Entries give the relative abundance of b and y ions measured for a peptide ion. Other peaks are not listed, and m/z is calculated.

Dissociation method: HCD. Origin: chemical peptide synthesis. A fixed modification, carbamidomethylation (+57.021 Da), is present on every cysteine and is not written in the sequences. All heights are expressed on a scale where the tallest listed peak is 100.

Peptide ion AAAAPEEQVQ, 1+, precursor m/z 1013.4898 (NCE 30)
729.341: 100 <y6>
214.119: 29 <b3>
768.352: 26 <b8>
147.076: 18 <y1>
867.421: 15 <b9>
246.145: 14 <y2>
285.156: 13 <b4>
640.294: 13 <b7>
800.378: 13 <y7>
374.203: 10 <y3>
382.208: 6 <b5>
143.081: 4 <b2>
503.246: 4 <y4>
511.251: 4 <b6>

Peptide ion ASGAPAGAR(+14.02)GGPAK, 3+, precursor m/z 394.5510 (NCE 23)
448.259: 100 <y10++>
512.288: 57 <y12++>
555.804: 25 <y13++>
159.076: 13 <b2>
483.778: 8 <y11++>
216.098: 6 <b3>
727.421: 4 <y8>
798.458: 4 <y9>
287.135: 3 <b4>
399.733: 3 <y9++>
895.511: 3 <y10>
147.113: 2 <y1>
364.214: 2 <y8++>

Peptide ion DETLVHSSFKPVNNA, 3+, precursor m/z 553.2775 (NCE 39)
245.077: 100 <b2>
514.262: 46 <y5>
346.124: 27 <b3>
550.778: 18 <y10++>
204.098: 16 <y2>
963.489: 16 <y9>
459.209: 15 <b4>
318.141: 13 <y3>
789.425: 11 <y7>
642.357: 9 <y6>
707.378: 8 <y13++>
876.457: 8 <y8>
1016.468: 8 <b9>
1100.548: 7 <y10>
621.312: 6 <b11++>

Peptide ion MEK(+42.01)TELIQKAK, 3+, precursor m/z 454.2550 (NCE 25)
615.359: 100 <y10++>
550.837: 96 <y9++>
474.303: 65 <y4>
587.388: 44 <y5>
661.286: 27 <b5>
774.370: 25 <b6>
261.090: 21 <b2>
147.113: 19 <y1>
431.196: 18 <b3>
700.472: 17 <y6>
350.739: 14 <y6++>
465.785: 14 <y8++>
294.197: 13 <y5++>
346.245: 11 <y3>
930.562: 11 <y8>
218.150: 6 <y2>
829.514: 6 <y7>
532.244: 5 <b4>
415.261: 3 <y7++>